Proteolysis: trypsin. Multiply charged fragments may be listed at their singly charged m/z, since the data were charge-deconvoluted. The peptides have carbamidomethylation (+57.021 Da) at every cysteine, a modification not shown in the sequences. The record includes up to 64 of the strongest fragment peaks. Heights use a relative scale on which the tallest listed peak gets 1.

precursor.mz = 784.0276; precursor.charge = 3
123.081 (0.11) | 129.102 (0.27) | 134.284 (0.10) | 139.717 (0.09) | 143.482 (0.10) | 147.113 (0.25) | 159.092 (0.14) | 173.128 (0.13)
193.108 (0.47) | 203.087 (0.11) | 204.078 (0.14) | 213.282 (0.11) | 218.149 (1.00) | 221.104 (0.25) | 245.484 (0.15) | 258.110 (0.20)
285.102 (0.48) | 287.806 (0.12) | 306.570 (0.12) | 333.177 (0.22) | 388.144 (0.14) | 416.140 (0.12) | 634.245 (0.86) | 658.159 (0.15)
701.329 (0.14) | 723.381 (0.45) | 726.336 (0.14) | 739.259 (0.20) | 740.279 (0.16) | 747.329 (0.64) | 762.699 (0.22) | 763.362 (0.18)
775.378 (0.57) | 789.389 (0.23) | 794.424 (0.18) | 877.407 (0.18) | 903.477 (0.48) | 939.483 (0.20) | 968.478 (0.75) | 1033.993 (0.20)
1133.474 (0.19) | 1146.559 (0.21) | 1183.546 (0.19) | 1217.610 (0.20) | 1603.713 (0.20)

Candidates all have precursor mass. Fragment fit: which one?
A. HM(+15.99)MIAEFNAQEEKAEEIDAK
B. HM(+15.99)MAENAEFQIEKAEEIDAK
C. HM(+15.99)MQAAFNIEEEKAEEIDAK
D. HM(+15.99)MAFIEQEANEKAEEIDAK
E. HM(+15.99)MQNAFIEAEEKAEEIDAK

D - HM(+15.99)MAFIEQEANEKAEEIDAK.

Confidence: 98%
Assignments: 129.102 (y1-H2O); 147.113 (y1); 218.149 (y2); 221.104 (b2-CH4SO); 258.110 (internal-EQ); 285.102 (b2); 333.177 (y3); 388.144 (a3); 416.140 (b3); 634.245 (b5); 747.329 (b6); 775.378 (y7); 903.477 (y8); 1133.474 (b9); 1146.559 (y10); 1217.610 (y11)